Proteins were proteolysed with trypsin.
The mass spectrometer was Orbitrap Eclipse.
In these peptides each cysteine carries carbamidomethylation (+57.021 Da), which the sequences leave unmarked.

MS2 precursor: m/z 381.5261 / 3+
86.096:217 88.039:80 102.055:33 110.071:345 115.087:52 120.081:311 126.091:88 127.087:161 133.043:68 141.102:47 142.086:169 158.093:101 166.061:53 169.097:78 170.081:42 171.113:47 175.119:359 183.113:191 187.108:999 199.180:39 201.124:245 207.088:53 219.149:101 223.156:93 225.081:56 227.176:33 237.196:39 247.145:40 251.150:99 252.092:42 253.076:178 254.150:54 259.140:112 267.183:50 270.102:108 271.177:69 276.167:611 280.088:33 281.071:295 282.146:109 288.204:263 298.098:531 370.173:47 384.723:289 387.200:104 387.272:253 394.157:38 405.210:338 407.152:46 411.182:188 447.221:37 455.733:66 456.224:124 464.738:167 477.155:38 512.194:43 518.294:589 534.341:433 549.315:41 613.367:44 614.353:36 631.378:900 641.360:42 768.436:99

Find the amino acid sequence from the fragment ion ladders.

From precursor m/z 381.5261 and charge 3+, the neutral mass comes to 1141.556 Da.

y ladder from the C-terminus, baseline water + proton = 19.018:
y1 175.119: +156.101 = R
y2 276.167: +101.048 = T
y3 405.210: +129.043 = E
y4 518.294: +113.084 = L/I
y5 631.378: +113.084 = L/I
y6 768.436: +137.058 = H
Spacing between the final y ion and MH+: 374.13 = a stretch that the mass alone does not identify

Putting the steps together: {374.13}HLLETR. This is not a full sequence. Leu and Ile weigh the same, so both are written L.

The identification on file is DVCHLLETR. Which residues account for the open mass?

DVC(cam) weighs 374.126, for the gap of 374.13.
Calculated mass 1141.555 Da; observed 1141.556 Da.

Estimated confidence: high, 99%
Labelled peaks: 175.119 is y1, 276.167 is y2, 405.210 is y3, 518.294 is y4, 631.378 is y5, 768.436 is y6, 384.723 is y6++, 464.738 is y7++, 512.194 is b4, 158.093 is y1-NH3, 259.140 is y2-NH3, 387.200 is y3-H2O, 613.367 is y5-H2O, 614.353 is y5-NH3, 455.733 is y7-H2O++, 456.224 is y7-NH3++, 88.039 is a1, 187.108 is a2, 199.180 is int(LL-CO), 223.156 is int(HL-CO), 227.176 is int(LL), 251.150 is int(HL), 270.102 is int(CH-CO), 298.098 is int(CH), 411.182 is int(CHL), 86.096 is imm L/I, 102.055 is imm E, 110.071 is imm H, 133.043 is imm C(cam)